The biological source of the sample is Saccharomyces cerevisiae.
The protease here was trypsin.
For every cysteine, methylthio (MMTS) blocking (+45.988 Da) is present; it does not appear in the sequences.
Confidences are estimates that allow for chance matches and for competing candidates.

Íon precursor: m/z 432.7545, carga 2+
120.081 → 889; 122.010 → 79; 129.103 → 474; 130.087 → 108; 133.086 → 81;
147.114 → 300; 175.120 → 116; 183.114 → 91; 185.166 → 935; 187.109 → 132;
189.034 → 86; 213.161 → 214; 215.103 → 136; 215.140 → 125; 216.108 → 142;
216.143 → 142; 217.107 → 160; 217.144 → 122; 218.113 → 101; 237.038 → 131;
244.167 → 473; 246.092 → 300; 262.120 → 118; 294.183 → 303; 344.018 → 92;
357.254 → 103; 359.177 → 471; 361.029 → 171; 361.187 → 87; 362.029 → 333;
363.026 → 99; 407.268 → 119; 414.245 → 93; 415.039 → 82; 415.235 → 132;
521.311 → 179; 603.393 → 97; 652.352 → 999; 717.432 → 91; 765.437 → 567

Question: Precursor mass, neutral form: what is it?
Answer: 863.494 Da, which is the difference m/z − 1.00728 multiplied by 2.

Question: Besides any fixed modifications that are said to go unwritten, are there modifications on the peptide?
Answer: No, there is none to report.

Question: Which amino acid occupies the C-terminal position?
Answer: Residue: lysine (K).

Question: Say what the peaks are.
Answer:
  120.081 immonium F
  129.103 y1-18
  130.087 y1-17
  147.114 y1
  244.167 y2
  262.120 b2
  357.254 y3
  361.187 int. NFV
  603.393 y5
  717.432 y6

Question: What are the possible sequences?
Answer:
  FNFVLPK | 0.95